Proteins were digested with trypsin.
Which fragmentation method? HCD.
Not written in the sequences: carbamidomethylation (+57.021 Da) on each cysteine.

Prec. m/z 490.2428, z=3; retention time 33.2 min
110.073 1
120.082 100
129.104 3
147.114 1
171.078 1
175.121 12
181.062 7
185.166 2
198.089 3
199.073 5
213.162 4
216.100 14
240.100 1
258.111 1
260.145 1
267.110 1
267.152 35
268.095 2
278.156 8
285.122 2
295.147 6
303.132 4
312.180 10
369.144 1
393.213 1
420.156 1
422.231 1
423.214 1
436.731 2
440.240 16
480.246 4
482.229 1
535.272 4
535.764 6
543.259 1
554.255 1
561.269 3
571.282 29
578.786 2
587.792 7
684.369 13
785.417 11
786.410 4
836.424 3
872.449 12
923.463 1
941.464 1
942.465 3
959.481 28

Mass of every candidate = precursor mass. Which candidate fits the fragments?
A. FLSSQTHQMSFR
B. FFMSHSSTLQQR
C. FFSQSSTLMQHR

C = FFSQSSTLMQHR. The number of matched b and y ions is 2 for A, 3 for B and 13 for C.

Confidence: 99%
Fragment matches:
immonium H: 110.073
immonium F: 120.082
y1: 175.121
int(SQ-H2O): 198.089
int(SQ): 216.100
a2: 267.152
int(SQS-H2O): 285.122
b2: 295.147
int(SQS): 303.132
y2: 312.180
y6++: 393.213
y3-H2O: 422.231
y3-NH3: 423.214
y7++: 436.731
y3: 440.240
y8++: 480.246
y9-H2O++: 535.272
y9-NH3++: 535.764
y4-NH3: 554.255
y4: 571.282
y10-H2O++: 578.786
y10++: 587.792
y5: 684.369
y6: 785.417
y7: 872.449
y8-H2O: 941.464
y8-NH3: 942.465
y8: 959.481